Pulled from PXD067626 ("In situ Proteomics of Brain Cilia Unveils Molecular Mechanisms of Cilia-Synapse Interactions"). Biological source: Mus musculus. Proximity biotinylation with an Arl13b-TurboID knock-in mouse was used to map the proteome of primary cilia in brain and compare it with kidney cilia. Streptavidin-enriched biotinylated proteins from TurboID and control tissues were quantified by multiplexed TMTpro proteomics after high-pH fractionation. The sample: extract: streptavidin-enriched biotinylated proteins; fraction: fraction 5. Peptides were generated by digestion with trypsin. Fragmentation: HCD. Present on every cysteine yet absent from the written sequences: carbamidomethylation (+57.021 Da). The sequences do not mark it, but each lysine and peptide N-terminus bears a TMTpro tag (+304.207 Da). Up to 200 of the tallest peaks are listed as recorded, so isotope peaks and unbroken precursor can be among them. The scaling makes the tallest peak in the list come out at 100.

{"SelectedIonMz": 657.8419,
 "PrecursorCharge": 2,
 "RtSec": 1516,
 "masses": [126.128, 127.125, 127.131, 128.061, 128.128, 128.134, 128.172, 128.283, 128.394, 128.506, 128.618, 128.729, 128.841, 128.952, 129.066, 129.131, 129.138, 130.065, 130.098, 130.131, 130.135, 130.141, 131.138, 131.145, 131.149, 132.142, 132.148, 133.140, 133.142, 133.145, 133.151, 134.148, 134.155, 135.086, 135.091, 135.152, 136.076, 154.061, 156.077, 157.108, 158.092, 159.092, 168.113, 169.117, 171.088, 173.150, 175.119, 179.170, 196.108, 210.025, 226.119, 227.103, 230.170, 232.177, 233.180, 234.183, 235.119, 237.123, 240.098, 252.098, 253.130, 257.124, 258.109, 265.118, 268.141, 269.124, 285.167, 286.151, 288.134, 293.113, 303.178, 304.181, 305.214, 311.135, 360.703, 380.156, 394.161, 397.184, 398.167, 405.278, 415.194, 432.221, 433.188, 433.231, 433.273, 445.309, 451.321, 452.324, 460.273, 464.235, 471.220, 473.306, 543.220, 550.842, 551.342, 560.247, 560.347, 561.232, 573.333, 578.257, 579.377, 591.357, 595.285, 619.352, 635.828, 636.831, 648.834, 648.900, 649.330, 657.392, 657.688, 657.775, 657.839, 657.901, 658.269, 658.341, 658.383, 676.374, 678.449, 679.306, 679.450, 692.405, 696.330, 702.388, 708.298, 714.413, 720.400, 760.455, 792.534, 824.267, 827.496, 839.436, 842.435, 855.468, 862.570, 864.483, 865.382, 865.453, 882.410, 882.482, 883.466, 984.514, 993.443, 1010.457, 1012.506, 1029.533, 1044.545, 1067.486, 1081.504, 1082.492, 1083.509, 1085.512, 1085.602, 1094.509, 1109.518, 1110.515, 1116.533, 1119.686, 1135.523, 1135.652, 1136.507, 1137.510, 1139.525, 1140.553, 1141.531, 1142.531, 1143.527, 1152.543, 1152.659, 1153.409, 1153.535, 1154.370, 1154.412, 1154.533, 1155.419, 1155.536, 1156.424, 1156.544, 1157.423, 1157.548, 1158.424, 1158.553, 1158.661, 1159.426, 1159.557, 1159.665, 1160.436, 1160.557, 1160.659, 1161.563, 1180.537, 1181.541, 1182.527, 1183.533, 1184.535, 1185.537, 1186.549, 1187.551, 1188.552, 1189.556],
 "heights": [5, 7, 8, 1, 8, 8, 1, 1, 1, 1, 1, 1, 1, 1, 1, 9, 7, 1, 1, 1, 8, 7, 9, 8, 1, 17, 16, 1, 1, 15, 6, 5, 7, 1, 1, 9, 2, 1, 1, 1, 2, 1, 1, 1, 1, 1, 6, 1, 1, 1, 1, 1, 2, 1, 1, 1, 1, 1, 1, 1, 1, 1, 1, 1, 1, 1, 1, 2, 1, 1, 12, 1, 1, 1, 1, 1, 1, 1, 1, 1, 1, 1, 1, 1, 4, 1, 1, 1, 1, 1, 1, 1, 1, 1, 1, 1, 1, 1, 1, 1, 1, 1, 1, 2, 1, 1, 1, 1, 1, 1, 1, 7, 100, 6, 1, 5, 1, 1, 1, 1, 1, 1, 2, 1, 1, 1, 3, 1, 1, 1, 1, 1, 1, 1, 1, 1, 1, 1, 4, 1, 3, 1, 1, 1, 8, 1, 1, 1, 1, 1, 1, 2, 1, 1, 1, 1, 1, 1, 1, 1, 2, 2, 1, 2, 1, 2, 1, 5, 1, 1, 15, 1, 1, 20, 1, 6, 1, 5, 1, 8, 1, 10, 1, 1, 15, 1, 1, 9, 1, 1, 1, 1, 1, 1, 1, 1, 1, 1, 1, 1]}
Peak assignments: 175.119 is y1+ +R; 303.178 is y2+ +Q; 432.221 is y3+ +E; 595.285 is y4+ +Y; 696.330 is y5+ +T; 882.410 is y6+ +W; 433.273 is b1+ +Q; 619.352 is b2+ +W; 720.400 is b3+ +T; 883.466 is b4+ +Y; 1012.506 is b5+ +E; 157.108 is y1-H2O+; 158.092 is y1-NH3+; 285.167 is y2-H2O+; 286.151 is y2-NH3+; 415.194 is y3-NH3+; 578.257 is y4-NH3+; 679.306 is y5-NH3+; 865.382 is y6-NH3+; 702.388 is b3-H2O+; 865.453 is b4-H2O+; 405.278 is a1+; 591.357 is a2+; 692.405 is a3+; 855.468 is a4+; 984.514 is a5+; 648.834 is precursor-H2O++; 657.839 is precursor++; 394.161 is internal TYE; 136.076 is immonium Y; 159.092 is immonium W; 305.214 is tag ion; 126.128 is tag reporter; 127.125 is tag reporter; 127.131 is tag reporter; 128.128 is tag reporter; 128.134 is tag reporter; 129.131 is tag reporter; 129.138 is tag reporter; 130.131 is tag reporter; 130.135 is tag reporter; 130.141 is tag reporter; 131.138 is tag reporter; 131.145 is tag reporter; 131.149 is tag reporter; 132.142 is tag reporter; 132.148 is tag reporter; 133.140 is tag reporter; 133.142 is tag reporter; 133.145 is tag reporter; 133.151 is tag reporter; 134.148 is tag reporter; 134.155 is tag reporter; 135.152 is tag reporter; 304.181 is y2+ M+1; 658.341 is precursor++ M+1
Proposed peptides:
- QWTYEQR (prob. 0.99)
Monoisotopic mass: 1313.6689 Da
Mass error: +0.3 ppm
Matched intensity: 65%
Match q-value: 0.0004
Cleavage: one end was not made by the enzyme
Residues whose order the peaks leave open: none